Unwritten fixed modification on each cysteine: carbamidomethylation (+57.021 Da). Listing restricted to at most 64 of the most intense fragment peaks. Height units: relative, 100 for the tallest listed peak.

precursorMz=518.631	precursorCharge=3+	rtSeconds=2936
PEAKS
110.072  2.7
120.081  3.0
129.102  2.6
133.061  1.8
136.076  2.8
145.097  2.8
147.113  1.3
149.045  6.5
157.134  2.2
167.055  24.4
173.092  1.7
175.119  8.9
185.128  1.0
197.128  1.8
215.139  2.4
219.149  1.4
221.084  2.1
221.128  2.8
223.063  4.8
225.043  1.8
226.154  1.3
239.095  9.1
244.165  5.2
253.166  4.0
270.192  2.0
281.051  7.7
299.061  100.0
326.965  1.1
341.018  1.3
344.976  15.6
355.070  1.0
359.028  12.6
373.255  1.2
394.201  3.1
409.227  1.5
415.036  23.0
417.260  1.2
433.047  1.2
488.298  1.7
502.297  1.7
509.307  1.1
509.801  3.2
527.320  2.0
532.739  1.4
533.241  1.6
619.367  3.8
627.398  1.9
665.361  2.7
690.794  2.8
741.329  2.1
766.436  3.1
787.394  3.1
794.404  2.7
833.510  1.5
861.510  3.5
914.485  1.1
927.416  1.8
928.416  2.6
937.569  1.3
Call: LAGTHHPSLIPSVPK (probable)
Modified residues: none
Calculated monoisotopic mass: 1552.8726 Da
Matched intensity: 7%
Backbone bonds with an ion: 6 of 14
Protein: Translation initiation factor 5 (EIF-5) (A0A0F7SYM7)
Species: Phaffia rhodozyma
Neutral mass: 1552.871 Da
Stretches of unproven order: L1-A2, G3-H6, P7-L9, P11-V13
Peak identities: y1 = 147.113 | y2 = 244.165 | y5 = 527.320 | y9 = 937.569 | b2 = 185.128 | b9 = 914.485 | y1-H2O = 129.102 | y2-H2O = 226.154 | y5-H2O = 509.307 | a2 = 157.134 | Imm-H = 110.072
Apparently also in the isolation window: LRFPLPHR (2+, m/z 518.31): y1 = 175.119 | b2 = 270.192 | b3 = 417.260 | y5 = 619.367 | b5 = 627.398 | y6 = 766.436 | b7 = 861.510

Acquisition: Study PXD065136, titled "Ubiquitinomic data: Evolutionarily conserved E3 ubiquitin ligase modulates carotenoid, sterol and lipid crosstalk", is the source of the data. organism=Phaffia rhodozyma. Sample conditions: strain: CBS 6938; genotype: wild type; material: cells; time: 12 h culture; extract: K-ε-GG ubiquitin remnant peptide enrichment. The proteins underwent trypsin digestion. Setup: Q Exactive HF-X, HCD.